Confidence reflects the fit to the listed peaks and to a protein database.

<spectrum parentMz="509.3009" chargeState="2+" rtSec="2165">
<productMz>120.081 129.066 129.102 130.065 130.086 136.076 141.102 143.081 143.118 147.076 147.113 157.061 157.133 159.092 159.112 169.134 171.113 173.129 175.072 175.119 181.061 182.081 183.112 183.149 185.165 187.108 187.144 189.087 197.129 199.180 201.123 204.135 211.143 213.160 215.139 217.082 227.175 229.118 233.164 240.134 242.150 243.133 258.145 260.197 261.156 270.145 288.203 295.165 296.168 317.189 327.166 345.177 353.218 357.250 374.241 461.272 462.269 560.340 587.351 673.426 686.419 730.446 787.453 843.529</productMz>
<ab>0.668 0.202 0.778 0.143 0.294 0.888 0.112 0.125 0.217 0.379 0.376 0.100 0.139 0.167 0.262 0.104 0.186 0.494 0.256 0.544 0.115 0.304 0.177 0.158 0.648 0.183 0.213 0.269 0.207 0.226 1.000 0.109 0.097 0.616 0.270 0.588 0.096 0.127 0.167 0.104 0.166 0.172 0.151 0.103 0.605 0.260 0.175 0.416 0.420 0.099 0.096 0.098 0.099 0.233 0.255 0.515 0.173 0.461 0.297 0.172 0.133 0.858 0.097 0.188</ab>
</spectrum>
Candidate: SSLGLVSLGGK - 99%
Modifications: none | Molecular formula: C44H80N12O15 | Calculated mass: 1016.5866 Da | Mass error: +0.6 ppm | Share of listed intensity explained: 34% | Backbone bonds with an ion: 9 of 10 | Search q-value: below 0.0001 | Protein's organism: Mus musculus | Neutral mass: 1016.587 Da | Residues whose order the peaks leave open: none
Identified fragments:
129.10  y1-H2O
130.09  y1-NH3
147.08  a2
147.11  y1
157.06  b2-H2O
175.07  b2
187.11  y2-NH3
204.14  y2
240.13  internal-SLG-H2O
258.15  internal-SLG
261.16  y3
270.15  b3-H2O
327.17  b4-H2O
345.18  b4
374.24  y4
461.27  y5
560.34  y6
673.43  y7
730.45  y8
843.53  y9

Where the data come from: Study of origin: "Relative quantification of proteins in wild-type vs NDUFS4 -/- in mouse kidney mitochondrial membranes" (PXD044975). This one is from Mus musculus. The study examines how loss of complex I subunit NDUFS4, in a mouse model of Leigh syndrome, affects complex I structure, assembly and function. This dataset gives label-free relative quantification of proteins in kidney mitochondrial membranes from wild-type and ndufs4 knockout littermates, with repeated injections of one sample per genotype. The sample: material: kidney mitochondrial membranes; genotype: wild type; health: healthy; time: age 4-5 weeks. Protease for the digest: trypsin. Instrument: Q Exactive HF, HCD.